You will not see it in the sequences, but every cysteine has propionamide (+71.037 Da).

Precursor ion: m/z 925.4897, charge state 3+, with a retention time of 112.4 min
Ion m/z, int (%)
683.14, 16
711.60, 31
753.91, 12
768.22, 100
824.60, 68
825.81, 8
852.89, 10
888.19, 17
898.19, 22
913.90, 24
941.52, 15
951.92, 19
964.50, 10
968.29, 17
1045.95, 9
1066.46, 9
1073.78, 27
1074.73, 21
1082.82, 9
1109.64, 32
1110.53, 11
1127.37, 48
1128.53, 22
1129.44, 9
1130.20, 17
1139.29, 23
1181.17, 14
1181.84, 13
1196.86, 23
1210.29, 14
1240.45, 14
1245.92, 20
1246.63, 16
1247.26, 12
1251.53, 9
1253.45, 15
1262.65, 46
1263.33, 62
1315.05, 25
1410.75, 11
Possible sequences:
- IHYSQGVDHTILGLIGETQTIDVHK 99%
Monoisotopic mass: 2773.4399 Da; Precursor mass error: +2.7 ppm; Bond coverage: 15 of 24; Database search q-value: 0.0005; Protein: 3-deoxy-7-phosphoheptulonate synthase (aroF, A0A4P9C9W5); Protein positions: 28-52; Organism: Eubacterium maltosivorans; Order taken from the database: I1-H2, S4-I11, Q19-T20
Explained peaks:
  768.22 b14++
  824.60 b15++
  1127.37 y10+
  1262.65 y23++
  711.60 b13++
  1073.78 y20++ or b20-H2O++
  1315.05 b24++
  1196.86 b22++
  1139.29 b21++
  1128.53 y10+ isotope
  1130.20 b21-H2O++
  968.29 b18++
  683.14 b12++
  1246.63 b23++
  941.52 y8+
  1240.45 y11+
  1181.17 y22++
  1410.75 y13+
  852.89 b16++
  1082.82 b20++
  1251.53 b11+

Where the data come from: Derived from Eubacterium maltosivorans. Cells harvested at late exponential phase; in-stage-tip preparation with DTT reduction, acrylamide alkylation, on-tip trypsin digestion on C18 membranes; nanoLC-MS/MS on an LTQ-Orbitrap XL. Recorded for this sample: material: cells; time: late exponential phase. The digesting enzyme was trypsin. Fragmentation | CID. MS2 resolution: low (0.5 m/z tolerance).